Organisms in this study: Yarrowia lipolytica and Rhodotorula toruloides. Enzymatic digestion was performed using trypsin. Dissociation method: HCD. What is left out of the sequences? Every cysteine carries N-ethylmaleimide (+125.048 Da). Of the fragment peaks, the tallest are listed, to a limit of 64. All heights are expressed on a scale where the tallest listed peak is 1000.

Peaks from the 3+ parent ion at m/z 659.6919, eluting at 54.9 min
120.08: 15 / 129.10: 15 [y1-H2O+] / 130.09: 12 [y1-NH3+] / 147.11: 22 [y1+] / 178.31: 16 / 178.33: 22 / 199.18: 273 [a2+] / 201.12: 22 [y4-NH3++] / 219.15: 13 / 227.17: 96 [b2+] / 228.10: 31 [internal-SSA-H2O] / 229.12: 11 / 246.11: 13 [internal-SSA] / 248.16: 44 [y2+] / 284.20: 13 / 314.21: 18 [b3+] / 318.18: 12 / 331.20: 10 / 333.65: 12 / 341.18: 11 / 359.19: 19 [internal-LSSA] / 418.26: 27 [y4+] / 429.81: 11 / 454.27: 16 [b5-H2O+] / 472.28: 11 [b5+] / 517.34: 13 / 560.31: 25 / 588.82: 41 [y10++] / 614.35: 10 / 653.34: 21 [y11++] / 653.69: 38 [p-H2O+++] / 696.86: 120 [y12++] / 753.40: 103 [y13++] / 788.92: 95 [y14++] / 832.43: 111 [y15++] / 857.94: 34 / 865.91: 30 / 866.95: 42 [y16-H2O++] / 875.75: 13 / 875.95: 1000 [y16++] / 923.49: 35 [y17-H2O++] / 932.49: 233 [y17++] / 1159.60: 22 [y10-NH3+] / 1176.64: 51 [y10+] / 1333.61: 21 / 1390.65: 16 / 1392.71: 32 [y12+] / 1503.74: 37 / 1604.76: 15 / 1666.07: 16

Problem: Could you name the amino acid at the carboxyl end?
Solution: Lysine [K].

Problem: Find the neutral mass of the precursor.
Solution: 1976.054 Da, found by subtracting 1.00728 from the m/z and multiplying the difference by 3.

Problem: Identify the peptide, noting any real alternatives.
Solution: ILSSAISEPDRYQVGLTK (prob. 99%)

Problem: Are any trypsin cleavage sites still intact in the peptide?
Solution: After R11; 1 in total.

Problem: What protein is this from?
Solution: Myosin 5 (FGENESH: predicted gene_17.57, A0A0K3CQS6, Rhodotorula toruloides), residues 831 to 848; it is shared, with other genes numbering 1.